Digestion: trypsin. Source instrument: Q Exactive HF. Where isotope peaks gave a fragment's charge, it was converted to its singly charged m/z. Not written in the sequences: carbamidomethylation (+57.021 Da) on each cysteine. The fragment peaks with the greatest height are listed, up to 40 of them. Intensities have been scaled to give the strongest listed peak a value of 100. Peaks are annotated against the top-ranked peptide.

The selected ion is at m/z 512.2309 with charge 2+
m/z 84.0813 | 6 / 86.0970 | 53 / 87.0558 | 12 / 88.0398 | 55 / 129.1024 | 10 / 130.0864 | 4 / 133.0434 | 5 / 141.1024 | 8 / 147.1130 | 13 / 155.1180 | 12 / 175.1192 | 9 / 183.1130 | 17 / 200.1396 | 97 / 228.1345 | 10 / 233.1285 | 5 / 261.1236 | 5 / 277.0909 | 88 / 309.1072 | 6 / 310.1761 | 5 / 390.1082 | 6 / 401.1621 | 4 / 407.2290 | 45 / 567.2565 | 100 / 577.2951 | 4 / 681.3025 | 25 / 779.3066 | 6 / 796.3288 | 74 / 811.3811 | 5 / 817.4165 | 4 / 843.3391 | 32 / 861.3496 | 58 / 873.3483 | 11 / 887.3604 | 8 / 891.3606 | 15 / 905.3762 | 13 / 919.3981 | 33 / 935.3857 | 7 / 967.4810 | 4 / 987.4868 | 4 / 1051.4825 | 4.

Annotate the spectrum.
| m/z | ion |
|---|---|
| 84.0813 | imm(K-NH3) |
| 86.0970 | imm(L/I) |
| 87.0558 | a1 |
| 88.0398 | imm(D) |
| 129.1024 | y1-H2O |
| 130.0864 | y1-NH3 |
| 133.0434 | imm(C(cam)) |
| 147.1130 | y1 |
| 200.1396 | a2 |
| 228.1345 | b2 |
| 233.1285 | internal-PY-CO |
| 261.1236 | internal-PY |
| 310.1761 | y2 |
| 390.1082 | internal-DNC |
| 407.2290 | y3 |
| 567.2565 | y4 |
| 681.3025 | y5 |
| 779.3066 | y6-NH3 |
| 796.3288 | y6 |

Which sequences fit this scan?
  NIDNCPYK 0.99

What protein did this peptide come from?
Uncharacterized protein (NVIE_005870, A0A060HDJ7), residues 77 to 84.

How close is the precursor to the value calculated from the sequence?
m/z (calc) = 512.2318; error = -1.8 ppm.

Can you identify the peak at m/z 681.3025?
The ion y5 gives the peak at m/z 681.3025; it corresponds to the last 5 residues (NCPYK), charge 1+.